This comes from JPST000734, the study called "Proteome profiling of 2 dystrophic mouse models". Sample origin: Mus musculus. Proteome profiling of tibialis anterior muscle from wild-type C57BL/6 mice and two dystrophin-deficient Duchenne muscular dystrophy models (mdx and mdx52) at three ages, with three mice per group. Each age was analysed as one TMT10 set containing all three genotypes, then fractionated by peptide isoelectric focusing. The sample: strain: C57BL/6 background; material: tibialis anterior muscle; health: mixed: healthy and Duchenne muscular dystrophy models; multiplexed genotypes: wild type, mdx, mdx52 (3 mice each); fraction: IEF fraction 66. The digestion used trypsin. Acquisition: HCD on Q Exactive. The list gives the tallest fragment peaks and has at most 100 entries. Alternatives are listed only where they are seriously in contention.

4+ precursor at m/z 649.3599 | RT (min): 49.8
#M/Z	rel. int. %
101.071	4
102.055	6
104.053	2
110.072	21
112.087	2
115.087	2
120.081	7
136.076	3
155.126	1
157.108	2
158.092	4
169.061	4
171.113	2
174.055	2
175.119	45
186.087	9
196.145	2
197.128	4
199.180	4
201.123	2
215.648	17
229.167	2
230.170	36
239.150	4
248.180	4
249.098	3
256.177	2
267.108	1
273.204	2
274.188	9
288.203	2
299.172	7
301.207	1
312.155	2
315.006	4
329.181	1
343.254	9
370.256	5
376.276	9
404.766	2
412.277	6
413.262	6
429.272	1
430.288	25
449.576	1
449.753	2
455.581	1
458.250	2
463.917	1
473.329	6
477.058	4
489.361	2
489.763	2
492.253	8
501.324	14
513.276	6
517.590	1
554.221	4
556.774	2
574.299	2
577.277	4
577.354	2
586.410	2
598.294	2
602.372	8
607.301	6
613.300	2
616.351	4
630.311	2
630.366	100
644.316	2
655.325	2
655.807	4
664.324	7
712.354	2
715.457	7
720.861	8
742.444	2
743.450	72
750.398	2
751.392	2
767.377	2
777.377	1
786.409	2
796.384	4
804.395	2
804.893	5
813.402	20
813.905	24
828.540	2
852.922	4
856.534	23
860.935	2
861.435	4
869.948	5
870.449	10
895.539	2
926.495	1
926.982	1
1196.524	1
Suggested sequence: [+229.1629]-LSAELLLGQLNTEHTEADVRR (99%)
Error: +3.0 ppm; Bonds covered: 15 of 20; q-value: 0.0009; Organism: Mus musculus; Stretches of unproven order: G8-Q9, H14-E16, A17-D18, V19-R20
What each peak is:
m/z 175.119: y1
m/z 215.648: y3^2
m/z 616.351: y5
m/z 492.253: y8^2
m/z 556.774: y9^2
m/z 607.301: y10^2
m/z 664.324: y11^2
m/z 720.861: y12^2
m/z 813.402: y14^2
m/z 869.948: y15^2
m/z 926.495: y16^2
m/z 751.392: y20^3
m/z 343.254: b1
m/z 430.288: b2
m/z 501.324: b3
m/z 630.366: b4
m/z 743.450: b5
m/z 856.534: b6
m/z 157.108: y1-H2O
m/z 158.092: y1-NH3
m/z 413.262: y3-NH3
m/z 598.294: y10-H2O^2
m/z 655.807: y11-NH3^2
m/z 712.354: y12-NH3^2
m/z 804.395: y14-H2O^2
m/z 804.893: y14-NH3^2
m/z 860.935: y15-H2O^2
m/z 861.435: y15-NH3^2
m/z 412.277: b2-H2O
m/z 473.329: a3
m/z 602.372: a4
m/z 715.457: a5
m/z 828.540: a6
m/z 171.113: internal LG
m/z 186.087: internal GQ
m/z 249.098: internal EH-H2O
m/z 256.177: internal VR
m/z 267.108: internal EH
m/z 299.172: internal LGQ
m/z 329.181: internal LNT
m/z 101.071: Imm-Q
m/z 102.055: Imm-E
m/z 110.072: Imm-H
m/z 112.087: Imm-R-NH3
m/z 230.170: whole tag
m/z 813.905: y14^2 isotope